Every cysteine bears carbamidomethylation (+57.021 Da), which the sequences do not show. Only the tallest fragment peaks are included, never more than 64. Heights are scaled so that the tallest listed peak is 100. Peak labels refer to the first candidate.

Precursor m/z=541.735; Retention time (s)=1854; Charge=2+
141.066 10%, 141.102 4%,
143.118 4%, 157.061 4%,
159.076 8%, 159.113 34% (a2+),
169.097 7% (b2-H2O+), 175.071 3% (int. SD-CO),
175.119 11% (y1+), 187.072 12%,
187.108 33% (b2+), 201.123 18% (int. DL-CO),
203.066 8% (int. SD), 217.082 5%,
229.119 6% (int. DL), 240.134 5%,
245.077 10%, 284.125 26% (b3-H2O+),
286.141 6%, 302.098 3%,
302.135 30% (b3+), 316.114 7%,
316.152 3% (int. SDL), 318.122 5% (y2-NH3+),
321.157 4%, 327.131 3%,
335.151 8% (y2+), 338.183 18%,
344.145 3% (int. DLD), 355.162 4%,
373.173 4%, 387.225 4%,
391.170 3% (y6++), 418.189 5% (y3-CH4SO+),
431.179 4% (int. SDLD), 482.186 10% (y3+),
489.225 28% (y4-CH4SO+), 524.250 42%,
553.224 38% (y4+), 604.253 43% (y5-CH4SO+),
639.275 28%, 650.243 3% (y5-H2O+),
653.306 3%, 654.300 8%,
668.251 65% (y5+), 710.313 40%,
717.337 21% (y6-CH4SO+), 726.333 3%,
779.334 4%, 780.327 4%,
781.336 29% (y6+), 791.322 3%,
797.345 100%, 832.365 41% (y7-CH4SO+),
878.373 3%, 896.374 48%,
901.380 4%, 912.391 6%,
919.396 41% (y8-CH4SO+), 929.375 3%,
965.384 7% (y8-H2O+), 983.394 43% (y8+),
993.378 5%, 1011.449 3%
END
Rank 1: VSDLDAM[+15.9949]CR [very high]
Modified residues: oxidation on M7
Elemental formula: C41H71N13O17S2
Intensity explained: 58%
Cleavages seen: 8 of 8
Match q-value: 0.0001
Neutral mass: 1081.455 Da
Order not shown by the fragments: none
Another precursor seems to contribute: ADVSADGEYR [z=2] - 187.072 b2+ | 286.141 b3+ | 338.183 y2+ | 373.173 b4+ | 524.250 y4+ | 639.275 y5+ | 710.313 y6+ | 797.345 y7+

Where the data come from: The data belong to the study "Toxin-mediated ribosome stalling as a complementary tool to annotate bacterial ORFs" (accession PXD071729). The sample was taken from Mycobacterium tuberculosis H37Rv. Protease used: trypsin. Recorded on Orbitrap Eclipse.